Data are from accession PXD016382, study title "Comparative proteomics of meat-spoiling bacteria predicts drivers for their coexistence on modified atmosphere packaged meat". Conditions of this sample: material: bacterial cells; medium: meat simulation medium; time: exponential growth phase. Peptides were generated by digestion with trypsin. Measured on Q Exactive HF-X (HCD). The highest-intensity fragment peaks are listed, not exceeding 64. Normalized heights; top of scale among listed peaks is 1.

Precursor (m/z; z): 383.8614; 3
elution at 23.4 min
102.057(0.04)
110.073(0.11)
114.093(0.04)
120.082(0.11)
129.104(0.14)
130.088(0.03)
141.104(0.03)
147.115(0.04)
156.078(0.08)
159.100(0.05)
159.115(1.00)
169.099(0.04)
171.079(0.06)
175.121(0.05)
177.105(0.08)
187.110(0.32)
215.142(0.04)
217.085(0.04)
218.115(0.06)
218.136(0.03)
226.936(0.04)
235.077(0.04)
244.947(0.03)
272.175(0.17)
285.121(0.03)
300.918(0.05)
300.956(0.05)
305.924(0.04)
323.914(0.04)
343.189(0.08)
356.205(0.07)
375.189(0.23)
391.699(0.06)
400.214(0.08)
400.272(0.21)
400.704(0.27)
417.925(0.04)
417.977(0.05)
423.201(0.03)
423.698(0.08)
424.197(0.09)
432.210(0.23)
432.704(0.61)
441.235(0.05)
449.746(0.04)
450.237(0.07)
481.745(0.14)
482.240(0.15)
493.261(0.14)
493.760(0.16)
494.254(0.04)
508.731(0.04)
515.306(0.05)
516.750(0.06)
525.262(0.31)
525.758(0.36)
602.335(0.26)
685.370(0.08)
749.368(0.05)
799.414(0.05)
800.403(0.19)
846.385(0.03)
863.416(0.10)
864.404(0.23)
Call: VSVN[Deamidated]M[Oxidation]SDKPR
Estimated probability: 95%
Molecular formula: C46H80N14O18S
Theoretical neutral mass: 1148.5496 Da
Mass error: +11.1 ppm
Matched intensity: 62%
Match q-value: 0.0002
Precursor neutral mass: 1148.562 Da
Peaks accounted for: 175.121 (y1 +R) | 272.175 (y2 +P) | 400.272 (y3 +K) | 515.306 (y4 +D) | 602.335 (y5 +S) | 749.368 (y6 +M[Oxidation]) | 375.189 (y6 2+) | 864.404 (y7 +N[Deamidated]) | 432.704 (y7 2+) | 482.240 (y8 2+ +V) | 525.758 (y9 2+ +S) | 187.110 (b2 +VS) | 685.370 (y6-CH4SO) | 343.189 (y6-CH4SO 2+) | 800.403 (y7-CH4SO) | 846.385 (y7-H2O) | 400.704 (y7-CH4SO 2+) | 423.698 (y7-H2O 2+) | 424.197 (y7-NH3 2+) | 450.237 (y8-CH4SO 2+) | 516.750 (y9-H2O 2+) | 169.099 (b2-H2O) | 159.115 (a2) | 235.077 (int. M[Oxidation]S)